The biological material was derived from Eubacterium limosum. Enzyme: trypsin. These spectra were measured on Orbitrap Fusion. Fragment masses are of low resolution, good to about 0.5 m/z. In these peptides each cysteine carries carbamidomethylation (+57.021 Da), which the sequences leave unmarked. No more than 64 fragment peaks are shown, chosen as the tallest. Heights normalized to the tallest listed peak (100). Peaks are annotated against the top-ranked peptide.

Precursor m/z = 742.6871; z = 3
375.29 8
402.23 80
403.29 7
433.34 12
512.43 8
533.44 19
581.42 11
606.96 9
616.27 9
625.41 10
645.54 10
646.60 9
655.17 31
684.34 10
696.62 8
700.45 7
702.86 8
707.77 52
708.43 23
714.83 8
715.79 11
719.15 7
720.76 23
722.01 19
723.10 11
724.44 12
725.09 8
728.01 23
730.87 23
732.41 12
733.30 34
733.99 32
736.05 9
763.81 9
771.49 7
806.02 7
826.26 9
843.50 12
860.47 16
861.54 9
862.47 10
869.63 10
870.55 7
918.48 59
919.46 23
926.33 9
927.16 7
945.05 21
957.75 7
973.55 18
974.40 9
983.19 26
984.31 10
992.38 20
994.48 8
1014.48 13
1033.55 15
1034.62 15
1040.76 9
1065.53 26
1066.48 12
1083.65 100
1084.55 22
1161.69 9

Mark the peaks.
375.29: y3+, 732.41: y6+, 918.48: y8+, 1065.53: y9+, 533.44: y9++, 606.96: y10++, 763.81: y14++, 700.45: b6+, 771.49: b7+, 1014.48: b10+, 1161.69: b11+, 581.42: b11++, 655.17: b12++, 926.33: b17++, 983.19: b18++, 1040.76: b19++, 843.50: y7-H2O+, 919.46: y8+ iso1, 1066.48: y9+ iso1

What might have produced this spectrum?
LKEAEEAGADFFGEDEIIDK - 0.99

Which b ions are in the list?
b6, b7, b10, b11, b12, b17, b18 and b19.

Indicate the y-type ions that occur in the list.
y3, y6, y8, y9, y10 and y14.

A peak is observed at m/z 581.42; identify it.
m/z 581.42 is due to b11++, that is, the first 11 residues (LKEAEEAGADF), charge 2+.